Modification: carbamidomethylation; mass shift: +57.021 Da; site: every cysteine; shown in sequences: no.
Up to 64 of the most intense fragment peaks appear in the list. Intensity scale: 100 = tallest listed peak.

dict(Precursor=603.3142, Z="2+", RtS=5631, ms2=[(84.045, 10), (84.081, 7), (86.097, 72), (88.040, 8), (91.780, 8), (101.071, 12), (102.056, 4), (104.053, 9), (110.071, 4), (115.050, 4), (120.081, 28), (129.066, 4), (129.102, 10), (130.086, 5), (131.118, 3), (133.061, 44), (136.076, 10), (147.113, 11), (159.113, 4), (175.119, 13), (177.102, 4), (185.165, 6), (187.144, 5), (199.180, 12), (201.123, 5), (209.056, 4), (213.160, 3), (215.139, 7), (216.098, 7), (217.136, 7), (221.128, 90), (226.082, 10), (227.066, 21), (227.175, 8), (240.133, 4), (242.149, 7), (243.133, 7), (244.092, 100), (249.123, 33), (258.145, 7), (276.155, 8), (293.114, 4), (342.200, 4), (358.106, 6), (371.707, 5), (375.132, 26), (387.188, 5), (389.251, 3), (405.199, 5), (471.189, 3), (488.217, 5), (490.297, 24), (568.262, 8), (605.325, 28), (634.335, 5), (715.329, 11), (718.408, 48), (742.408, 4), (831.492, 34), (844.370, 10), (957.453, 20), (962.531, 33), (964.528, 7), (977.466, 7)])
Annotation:
y1	175.119
y3	389.251
y4	490.297
y5	605.325
y6	718.408
y7	831.492
y8	962.531
b2	244.092
b3	375.132
b4	488.217
b2-H2O	226.082
b2-NH3	227.066
b3-NH3	358.106
b4-NH3	471.189
a1	88.040
a2	216.098
internal-TL-CO	187.144
internal-LL-CO	199.180
internal-TL	215.139
internal-LL	227.175
internal-LLD	342.200
immonium Q-NH3	84.045
immonium L/I	86.097
immonium Q	101.071
immonium M	104.053
Proposed sequence: DQMLLDTLTR
Reliability: confident
Chemical formula: C50H88N14O18S
Error: +1.4 ppm
Share of listed intensity explained: 54%
From protein: Guanylyl cyclase-activating protein 1 (Guca1a, P43081)
Protein's organism: Mus musculus
Observed mass: 1204.614 Da
Further peaks fit a co-eluting peptide: TFLEFYEEK, charge 2, m/z 603.29; its peaks: y1 147.113, b2 249.123, y2 276.155, y3 405.199, y4 568.262, y5 715.329, y6 844.370, y7 957.453

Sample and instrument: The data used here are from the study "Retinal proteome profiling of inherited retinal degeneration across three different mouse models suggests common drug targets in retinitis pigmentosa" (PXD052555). Biological source: Mus musculus. Experimental condition: material: retina; genotype: wild type; health: healthy; time: postnatal day 38; setting: dark rearing to postnatal day 28, then cyclic light rearing for 9 days; sex: female. Enzymatic digestion was performed using trypsin. Recorded with HCD fragmentation (instrument: Q Exactive).